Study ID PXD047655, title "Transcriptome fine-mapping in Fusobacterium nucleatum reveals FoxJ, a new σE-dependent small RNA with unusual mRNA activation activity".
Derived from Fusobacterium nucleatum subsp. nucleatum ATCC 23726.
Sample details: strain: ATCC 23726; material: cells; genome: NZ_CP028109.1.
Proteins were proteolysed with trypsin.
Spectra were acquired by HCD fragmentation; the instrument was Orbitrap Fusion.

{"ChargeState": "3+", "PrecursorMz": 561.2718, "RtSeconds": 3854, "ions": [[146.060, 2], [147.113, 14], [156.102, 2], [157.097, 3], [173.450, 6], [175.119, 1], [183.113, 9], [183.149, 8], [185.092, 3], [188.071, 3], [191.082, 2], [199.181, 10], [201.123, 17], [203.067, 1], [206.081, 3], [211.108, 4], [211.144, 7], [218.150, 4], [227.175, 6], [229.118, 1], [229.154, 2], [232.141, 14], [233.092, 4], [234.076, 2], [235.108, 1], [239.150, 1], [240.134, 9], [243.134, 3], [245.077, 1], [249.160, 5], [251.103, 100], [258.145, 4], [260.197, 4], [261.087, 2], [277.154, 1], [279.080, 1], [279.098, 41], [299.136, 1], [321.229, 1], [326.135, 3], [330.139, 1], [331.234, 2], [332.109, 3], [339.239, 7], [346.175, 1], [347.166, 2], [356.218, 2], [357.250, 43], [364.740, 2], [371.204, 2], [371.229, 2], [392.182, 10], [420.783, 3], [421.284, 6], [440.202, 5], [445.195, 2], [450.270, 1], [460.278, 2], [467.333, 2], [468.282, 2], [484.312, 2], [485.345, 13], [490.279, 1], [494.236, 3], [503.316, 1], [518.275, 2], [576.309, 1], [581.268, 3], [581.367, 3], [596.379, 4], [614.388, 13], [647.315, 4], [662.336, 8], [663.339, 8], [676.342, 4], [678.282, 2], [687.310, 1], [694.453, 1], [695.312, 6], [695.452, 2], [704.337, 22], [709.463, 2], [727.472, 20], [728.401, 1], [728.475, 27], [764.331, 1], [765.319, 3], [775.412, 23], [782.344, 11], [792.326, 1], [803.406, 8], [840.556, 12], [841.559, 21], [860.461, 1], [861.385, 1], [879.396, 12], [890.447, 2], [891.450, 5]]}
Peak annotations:
ion	m/z
y1 +R	175.12
y2 +G	232.14
y3 +D	347.17
y4 +F	494.24
y5 +S	581.27
y6 +N	695.31
y7 +S	782.34
y8 +P	879.40
y8^2	440.20
b3 +VRD	371.20
b4 +F	518.28
b5 +E	647.32
b6 +G	704.34
b7 +V	803.41
y3-NH3	330.14
y6-NH3	678.28
y7-H2O	764.33
y7-NH3	765.32
y8-H2O	861.39
b2-NH3	239.15
b6-NH3	687.31
a4	490.28
a6	676.34
a7	775.41
Shortlist:
1) VRDFEGVPSNSFDGR	0.99
Modifications: none
Calculated mass: 1680.7856 Da
Error: +4.7 ppm
Backbone bonds with an ion: 12 of 14
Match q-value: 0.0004
Organism: Fusobacterium nucleatum
Order taken from the database: V1-D3
Further peaks fit a co-eluting peptide: DYLLEKPIK (2+), giving y1 147.11, y2 260.20, b2 279.10, y3 357.25, b3 392.18, y4 485.35, y5 614.39, y6 727.47, y7 840.56